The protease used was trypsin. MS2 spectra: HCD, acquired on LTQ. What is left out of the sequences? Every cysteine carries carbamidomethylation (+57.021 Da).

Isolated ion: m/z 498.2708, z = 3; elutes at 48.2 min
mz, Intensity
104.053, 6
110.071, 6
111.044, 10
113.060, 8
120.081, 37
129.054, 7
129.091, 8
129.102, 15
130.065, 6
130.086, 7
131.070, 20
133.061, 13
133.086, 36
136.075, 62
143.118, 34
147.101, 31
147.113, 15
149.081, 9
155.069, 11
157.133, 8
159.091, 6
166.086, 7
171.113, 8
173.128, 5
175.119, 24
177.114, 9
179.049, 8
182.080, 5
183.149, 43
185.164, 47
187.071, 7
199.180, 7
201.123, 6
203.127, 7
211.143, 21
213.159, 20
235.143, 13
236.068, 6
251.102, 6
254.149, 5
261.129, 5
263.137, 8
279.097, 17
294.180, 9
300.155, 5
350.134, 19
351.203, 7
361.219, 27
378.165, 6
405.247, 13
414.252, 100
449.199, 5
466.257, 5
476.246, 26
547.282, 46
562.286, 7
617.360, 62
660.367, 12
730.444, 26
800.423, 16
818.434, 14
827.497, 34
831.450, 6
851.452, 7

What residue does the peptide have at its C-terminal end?
R, arginine.

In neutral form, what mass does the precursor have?
The m/z less the proton mass (1.00728), all multiplied by 3, is 1491.791 Da.

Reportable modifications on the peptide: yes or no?
Nope.

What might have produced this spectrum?
IVYDAIGTLADSVR
Confidence: 99%

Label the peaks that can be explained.
136.075 -> Imm-Y; 175.119 -> y1; 185.164 -> a2; 213.159 -> b2; 300.155 -> DAI internal; 350.134 -> YDA internal; 361.219 -> y3; 378.165 -> VYD internal; 449.199 -> VYDA internal; 476.246 -> y4; 547.282 -> y5; 562.286 -> b5; 660.367 -> y6; 800.423 -> y8-H2O; 818.434 -> y8

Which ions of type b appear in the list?
b2 and b5.